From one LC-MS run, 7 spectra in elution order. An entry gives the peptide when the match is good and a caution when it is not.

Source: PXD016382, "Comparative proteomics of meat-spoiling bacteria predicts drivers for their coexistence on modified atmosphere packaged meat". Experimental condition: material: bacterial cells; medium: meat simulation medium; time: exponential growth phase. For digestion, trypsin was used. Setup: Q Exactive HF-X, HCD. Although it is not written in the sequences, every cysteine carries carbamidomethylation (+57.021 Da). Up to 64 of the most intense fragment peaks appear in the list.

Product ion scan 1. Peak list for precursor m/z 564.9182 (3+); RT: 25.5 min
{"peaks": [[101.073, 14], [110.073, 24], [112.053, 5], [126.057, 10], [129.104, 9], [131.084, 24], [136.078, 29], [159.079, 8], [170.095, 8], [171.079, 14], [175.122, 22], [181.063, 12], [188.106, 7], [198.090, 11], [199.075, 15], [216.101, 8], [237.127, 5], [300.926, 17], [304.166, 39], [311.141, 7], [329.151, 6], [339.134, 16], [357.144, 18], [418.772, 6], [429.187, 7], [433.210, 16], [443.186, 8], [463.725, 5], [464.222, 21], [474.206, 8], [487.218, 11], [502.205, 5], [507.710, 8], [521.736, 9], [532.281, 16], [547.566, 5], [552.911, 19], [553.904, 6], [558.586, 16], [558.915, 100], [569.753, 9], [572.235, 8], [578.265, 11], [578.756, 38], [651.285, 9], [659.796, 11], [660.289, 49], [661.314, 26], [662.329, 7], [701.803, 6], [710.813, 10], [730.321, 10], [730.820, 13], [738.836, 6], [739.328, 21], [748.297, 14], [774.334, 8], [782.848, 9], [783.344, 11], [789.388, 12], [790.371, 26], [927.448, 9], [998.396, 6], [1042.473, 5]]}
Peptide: no peptide assigned
Neutral mass: 1691.733 Da

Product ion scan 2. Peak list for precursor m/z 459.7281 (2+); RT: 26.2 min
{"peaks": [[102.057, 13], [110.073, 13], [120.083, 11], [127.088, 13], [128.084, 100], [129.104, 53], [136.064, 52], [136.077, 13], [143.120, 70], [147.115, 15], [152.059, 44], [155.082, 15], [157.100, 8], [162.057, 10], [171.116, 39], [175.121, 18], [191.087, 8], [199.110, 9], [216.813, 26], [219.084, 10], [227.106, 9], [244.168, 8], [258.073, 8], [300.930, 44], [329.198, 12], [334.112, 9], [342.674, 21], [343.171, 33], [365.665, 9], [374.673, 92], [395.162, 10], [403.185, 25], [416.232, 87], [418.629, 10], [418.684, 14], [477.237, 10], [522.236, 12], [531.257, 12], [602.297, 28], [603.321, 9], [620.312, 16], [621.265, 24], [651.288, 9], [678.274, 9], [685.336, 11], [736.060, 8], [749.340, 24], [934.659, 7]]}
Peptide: unknown
Neutral mass: 917.442 Da

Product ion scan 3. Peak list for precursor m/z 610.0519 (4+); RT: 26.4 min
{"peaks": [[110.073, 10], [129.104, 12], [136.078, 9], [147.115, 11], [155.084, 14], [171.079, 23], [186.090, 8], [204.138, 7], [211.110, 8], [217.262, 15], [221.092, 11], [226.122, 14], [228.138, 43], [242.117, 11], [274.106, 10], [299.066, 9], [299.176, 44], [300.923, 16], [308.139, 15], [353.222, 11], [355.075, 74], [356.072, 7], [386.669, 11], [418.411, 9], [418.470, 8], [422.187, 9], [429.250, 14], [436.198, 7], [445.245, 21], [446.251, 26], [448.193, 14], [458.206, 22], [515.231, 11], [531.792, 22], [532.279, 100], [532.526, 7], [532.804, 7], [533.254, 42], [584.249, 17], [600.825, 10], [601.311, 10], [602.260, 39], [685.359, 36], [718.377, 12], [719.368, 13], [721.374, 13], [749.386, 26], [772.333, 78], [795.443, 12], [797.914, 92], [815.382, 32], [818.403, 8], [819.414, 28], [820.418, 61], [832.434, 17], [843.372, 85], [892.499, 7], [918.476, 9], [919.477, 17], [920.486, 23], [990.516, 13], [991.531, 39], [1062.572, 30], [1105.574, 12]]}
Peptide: unassigned
Neutral mass: 2436.178 Da

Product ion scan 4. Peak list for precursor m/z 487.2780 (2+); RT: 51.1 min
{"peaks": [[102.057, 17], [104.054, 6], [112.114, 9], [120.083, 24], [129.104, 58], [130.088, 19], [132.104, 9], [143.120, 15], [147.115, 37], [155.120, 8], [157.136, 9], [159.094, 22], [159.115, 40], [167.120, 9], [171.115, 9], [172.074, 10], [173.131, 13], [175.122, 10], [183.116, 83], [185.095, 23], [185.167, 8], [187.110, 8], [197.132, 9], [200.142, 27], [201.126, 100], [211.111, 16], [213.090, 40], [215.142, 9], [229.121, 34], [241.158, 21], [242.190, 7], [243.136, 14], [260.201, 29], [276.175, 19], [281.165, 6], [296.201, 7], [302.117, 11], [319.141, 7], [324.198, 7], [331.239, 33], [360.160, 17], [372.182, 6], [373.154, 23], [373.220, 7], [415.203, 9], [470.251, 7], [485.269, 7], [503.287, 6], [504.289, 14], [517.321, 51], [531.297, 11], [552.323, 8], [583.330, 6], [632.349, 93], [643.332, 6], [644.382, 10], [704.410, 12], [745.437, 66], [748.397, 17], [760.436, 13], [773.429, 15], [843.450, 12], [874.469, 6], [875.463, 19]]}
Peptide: EVIDWALK (confident, 98%)
Modified residues: none
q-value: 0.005
From protein: ABC transporter ATP-binding protein (fhuC, A0A1D2LKN1)
Neutral mass: 972.541 Da
Peak assignments: 147.115 -> y1, 260.201 -> y2, 331.239 -> y3, 517.321 -> y4, 632.349 -> y5, 745.437 -> y6, 373.220 -> y6(2+), 229.121 -> b2, 129.104 -> y1-H2O, 130.088 -> y1-NH3, 242.190 -> y2-H2O, 211.111 -> b2-H2O, 324.198 -> b3-H2O, 102.057 -> a1, 201.126 -> a2, 302.117 -> int DW, 373.154 -> int DWA, 415.203 -> int IDW, 159.094 -> immonium W

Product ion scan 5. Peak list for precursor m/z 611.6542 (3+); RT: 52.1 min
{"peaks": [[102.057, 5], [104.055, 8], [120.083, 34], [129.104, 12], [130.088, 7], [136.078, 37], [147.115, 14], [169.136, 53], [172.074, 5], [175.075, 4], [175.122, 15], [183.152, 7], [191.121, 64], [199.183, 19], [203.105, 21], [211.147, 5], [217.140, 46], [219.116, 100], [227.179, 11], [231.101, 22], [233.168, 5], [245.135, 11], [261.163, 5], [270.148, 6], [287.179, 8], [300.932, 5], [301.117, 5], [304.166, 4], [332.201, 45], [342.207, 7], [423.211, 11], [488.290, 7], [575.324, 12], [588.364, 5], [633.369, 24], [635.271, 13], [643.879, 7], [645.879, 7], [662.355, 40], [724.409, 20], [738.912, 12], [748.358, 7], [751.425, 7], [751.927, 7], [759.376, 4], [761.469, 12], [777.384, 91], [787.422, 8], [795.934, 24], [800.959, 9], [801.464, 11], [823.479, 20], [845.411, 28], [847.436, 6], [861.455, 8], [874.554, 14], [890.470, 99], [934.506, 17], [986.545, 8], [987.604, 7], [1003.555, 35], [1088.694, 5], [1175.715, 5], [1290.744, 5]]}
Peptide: not identified
Neutral mass: 1831.941 Da

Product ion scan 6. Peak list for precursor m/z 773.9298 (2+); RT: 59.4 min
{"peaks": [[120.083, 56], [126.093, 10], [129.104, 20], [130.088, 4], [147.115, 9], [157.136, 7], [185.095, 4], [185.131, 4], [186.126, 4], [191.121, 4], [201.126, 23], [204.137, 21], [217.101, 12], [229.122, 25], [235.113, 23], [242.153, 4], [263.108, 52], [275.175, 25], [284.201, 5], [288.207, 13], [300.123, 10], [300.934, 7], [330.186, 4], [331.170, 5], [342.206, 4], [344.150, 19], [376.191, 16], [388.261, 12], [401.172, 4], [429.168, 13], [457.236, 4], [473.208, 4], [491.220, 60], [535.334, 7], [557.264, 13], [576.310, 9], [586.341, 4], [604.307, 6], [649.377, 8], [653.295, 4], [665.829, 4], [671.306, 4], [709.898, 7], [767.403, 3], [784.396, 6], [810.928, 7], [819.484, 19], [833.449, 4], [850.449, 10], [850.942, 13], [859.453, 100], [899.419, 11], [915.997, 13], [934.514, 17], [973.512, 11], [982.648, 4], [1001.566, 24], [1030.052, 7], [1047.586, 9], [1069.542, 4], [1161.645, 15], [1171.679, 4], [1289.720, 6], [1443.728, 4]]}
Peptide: unidentified
Neutral mass: 1545.845 Da

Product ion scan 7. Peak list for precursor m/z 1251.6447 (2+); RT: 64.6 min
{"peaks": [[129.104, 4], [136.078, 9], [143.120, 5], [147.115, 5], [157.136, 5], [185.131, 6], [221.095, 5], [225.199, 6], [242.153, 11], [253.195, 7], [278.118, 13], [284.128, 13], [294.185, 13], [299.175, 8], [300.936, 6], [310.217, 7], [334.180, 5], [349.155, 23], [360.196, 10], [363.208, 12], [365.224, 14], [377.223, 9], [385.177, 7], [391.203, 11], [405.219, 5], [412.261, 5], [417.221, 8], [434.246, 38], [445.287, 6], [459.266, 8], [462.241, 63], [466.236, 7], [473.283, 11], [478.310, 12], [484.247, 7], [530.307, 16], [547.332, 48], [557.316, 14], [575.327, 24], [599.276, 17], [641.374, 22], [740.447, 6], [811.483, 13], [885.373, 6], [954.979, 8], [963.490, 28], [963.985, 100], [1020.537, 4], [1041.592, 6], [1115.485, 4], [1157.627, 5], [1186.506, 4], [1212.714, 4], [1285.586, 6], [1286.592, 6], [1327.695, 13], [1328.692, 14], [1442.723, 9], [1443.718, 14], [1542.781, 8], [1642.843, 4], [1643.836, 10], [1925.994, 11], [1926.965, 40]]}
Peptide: unidentified
Neutral mass: 2501.275 Da